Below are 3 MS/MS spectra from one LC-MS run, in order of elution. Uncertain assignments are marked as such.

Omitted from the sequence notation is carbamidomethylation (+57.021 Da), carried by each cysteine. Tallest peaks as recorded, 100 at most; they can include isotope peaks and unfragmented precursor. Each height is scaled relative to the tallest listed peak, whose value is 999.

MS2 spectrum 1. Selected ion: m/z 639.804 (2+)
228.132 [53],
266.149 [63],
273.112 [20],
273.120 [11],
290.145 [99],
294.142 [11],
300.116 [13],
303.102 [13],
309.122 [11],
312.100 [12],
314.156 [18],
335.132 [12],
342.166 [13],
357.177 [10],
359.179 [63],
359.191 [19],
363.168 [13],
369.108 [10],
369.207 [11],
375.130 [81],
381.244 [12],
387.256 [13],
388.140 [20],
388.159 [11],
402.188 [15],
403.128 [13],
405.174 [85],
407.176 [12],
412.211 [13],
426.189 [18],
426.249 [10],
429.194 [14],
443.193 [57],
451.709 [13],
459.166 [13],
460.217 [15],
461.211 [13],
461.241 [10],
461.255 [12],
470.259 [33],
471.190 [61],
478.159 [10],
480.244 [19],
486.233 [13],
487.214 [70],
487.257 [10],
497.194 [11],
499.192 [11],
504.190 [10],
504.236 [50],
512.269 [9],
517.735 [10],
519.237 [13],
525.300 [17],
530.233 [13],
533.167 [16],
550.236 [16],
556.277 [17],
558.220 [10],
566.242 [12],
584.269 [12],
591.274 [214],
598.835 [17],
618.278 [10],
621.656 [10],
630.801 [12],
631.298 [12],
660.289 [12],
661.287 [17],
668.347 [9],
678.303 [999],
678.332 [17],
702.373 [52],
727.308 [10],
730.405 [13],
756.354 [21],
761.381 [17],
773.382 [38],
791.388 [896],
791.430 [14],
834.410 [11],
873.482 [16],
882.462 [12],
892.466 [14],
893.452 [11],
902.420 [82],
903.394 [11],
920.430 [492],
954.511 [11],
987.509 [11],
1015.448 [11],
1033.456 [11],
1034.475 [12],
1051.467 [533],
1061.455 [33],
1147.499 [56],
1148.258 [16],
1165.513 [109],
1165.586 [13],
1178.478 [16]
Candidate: LNMELSSVDDR (99%)
Matched peaks: y2 (290.15), y3 (405.17), y4 (504.24), y5 (591.27), y6 (678.30), y7 (791.39), y8 (920.43), y9 (1051.47), y10 (1165.51), b2 (228.13), b3 (359.18), y2-NH3 (273.12), y3-NH3 (388.14), y4-H2O (486.23), y4-NH3 (487.21), y6-H2O (660.29), y6-NH3 (661.29), y7-H2O (773.38), y8-H2O (902.42), y8-NH3 (903.39), y8-H2O++ (451.71), y9-H2O (1033.46), y9-NH3++ (517.74), y10-H2O (1147.50), b4-NH3 (471.19), b5-NH3 (584.27), p-H2O++ (630.80), int. NME (375.13), p-H2O++ isotope (631.30)

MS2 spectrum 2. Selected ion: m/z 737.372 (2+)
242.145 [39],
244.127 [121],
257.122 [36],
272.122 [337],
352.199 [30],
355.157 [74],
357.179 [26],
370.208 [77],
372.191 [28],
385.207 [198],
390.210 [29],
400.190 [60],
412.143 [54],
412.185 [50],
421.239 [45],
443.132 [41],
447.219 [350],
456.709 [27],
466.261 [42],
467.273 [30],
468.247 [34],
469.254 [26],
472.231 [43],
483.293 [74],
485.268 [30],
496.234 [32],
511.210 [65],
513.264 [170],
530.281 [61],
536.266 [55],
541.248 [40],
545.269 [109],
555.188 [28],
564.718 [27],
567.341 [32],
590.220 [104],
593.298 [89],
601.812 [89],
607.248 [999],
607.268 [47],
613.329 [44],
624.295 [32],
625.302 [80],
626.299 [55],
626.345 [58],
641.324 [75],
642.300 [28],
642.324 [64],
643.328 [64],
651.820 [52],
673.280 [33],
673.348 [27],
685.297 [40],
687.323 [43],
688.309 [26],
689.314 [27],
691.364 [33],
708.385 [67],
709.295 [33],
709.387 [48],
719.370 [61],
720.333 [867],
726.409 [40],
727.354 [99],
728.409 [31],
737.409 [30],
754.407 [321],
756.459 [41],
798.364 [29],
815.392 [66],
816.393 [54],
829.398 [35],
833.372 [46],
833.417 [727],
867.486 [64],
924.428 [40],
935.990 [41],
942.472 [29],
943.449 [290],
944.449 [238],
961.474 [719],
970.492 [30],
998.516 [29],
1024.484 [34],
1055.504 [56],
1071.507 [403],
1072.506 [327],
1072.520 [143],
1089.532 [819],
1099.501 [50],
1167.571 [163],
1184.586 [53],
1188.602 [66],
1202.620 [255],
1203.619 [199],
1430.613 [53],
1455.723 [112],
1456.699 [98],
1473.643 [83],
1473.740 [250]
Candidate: DGVLQQLLCGENK (99%)
Matched peaks: y4 (447.22), y5 (607.25), y6 (720.33), y7 (833.42), y8 (961.47), y9 (1089.53), y9++ (545.27), y10 (1202.62), y10++ (601.81), b3 (272.12), b4 (385.21), b5 (513.26), b6 (641.32), b7 (754.41), b8 (867.49), y3-H2O (372.19), y5-NH3 (590.22), y8-H2O++ (472.23), y9-H2O++ (536.27), y10-NH3++ (593.30), b5-NH3 (496.23), b6-NH3 (624.30), a3 (244.13), a5 (485.27), a6 (613.33), a7 (726.41), p (1473.74), int. QQ (257.12), int. LQQ (370.21), int. LQQL (483.29), b6 isotope (642.32), y10 isotope (1203.62)

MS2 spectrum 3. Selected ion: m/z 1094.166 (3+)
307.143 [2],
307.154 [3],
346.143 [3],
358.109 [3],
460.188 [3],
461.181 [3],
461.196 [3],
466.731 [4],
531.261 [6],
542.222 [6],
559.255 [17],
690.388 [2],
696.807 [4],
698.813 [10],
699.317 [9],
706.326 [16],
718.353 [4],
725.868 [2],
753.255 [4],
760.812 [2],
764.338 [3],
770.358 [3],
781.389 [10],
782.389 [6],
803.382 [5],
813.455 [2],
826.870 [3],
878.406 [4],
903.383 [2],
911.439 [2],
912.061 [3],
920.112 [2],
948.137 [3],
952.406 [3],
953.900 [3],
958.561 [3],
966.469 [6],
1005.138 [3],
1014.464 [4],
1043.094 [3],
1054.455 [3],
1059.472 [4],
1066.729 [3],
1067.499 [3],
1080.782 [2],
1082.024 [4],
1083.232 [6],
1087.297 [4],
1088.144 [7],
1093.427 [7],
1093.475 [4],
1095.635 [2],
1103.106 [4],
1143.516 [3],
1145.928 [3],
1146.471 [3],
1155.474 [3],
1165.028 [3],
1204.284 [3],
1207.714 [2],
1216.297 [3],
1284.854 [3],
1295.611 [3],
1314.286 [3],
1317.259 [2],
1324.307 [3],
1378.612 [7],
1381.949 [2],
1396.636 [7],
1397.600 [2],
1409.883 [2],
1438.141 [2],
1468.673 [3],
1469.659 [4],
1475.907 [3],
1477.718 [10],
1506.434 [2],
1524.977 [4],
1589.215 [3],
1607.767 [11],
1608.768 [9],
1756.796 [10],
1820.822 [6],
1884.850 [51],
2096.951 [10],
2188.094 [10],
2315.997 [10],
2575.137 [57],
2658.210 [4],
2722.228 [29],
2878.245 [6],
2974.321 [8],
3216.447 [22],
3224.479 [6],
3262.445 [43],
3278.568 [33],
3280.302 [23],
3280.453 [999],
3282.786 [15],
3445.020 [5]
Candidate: DVMNVFPHISHTVMM[+15.9949]EPDSMGQFEVVCK (30%) / DVMNVFPHISHTVM[+15.9949]MEPDSMGQFEVVCK (25%)
These differ only in where the modification sits.
Matched peaks for the leading candidate: y2 (307.14), y6 (781.39), y8 (966.47), y12 (1396.64), y12++ (698.81), y22 (2575.14), y23 (2722.23), b3 (346.14), b4 (460.19), b5 (559.26), b6 (706.33), b7 (803.38), b13 (1477.72), b15++ (878.41), b16 (1884.85), b18 (2096.95), b25++ (1438.14), b26 (2974.32), y12-H2O (1378.61), y23-CH4SO (2658.21), b5-NH3 (542.22), a5 (531.26), p-H2O+++ (1088.14), p (3280.45), y12++ isotope (699.32), y6 isotope (782.39)

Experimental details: Cleaved with trypsin. Mass spectrometer used: timsTOF Pro.